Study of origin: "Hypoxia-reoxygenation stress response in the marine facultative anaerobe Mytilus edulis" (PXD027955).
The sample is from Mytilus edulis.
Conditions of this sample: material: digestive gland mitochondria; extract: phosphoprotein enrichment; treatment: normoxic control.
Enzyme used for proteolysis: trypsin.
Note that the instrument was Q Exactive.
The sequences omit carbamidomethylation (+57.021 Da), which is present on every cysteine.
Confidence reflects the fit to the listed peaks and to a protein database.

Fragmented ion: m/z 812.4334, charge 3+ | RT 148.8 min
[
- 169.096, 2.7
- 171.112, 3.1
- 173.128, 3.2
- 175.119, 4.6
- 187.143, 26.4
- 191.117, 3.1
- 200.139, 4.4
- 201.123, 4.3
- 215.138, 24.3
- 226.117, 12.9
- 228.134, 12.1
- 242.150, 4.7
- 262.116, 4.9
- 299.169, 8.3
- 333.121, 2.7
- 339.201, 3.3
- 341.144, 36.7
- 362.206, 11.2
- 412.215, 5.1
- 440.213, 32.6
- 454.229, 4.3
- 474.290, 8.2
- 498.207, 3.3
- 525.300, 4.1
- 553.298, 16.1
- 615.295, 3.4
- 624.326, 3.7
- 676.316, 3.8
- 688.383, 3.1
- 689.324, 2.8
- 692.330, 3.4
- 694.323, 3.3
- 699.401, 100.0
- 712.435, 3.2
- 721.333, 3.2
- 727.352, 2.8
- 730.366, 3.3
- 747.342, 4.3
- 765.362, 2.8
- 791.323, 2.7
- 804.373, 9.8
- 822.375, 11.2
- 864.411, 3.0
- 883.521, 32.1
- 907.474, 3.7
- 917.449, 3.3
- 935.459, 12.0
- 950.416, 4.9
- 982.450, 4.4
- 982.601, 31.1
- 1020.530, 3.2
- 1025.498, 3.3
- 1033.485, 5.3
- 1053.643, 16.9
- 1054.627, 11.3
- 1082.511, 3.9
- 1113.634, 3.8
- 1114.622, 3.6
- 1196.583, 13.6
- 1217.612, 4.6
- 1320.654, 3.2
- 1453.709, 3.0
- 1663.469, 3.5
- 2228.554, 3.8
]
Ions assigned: 474.290: y4, 699.401: y6, 883.521: y8, 982.601: y9, 1053.643: y10, 215.138: b2, 362.206: b3, 694.323: b7, 765.362: b8, 822.375: b9, 935.459: b10, 1196.583: b12, 1453.709: b14, 676.316: b7-H2O, 747.342: b8-H2O, 804.373: b9-H2O, 917.449: b10-H2O, 187.143: a2, 907.474: a10, 171.112: internal GI, 226.117: internal PQ, 242.150: internal AGI, 262.116: internal FN, 333.121: internal AGGM[+15.9949], 339.201: internal LPQ, 341.144: internal PQD, 440.213: internal PQDV, 454.229: internal LPQD, 553.298: internal PQDVL
Rank 1: TLFAGGM[+15.9949]AGIFNWAVALPQDVLK
Probability correct: 0.99
Formula: C114H175N27O30S
Theoretical neutral mass: 2434.2719 Da
Mass error: +2.7 ppm
Intensity explained: 75%
Bonds covered: 12 of 22
Organism: Mytilus edulis
Precursor neutral mass: 2434.278 Da
Order not shown by the fragments: T1-L2, A4-M7, F11-N12, A16-L17, P18-Q19, D20-K23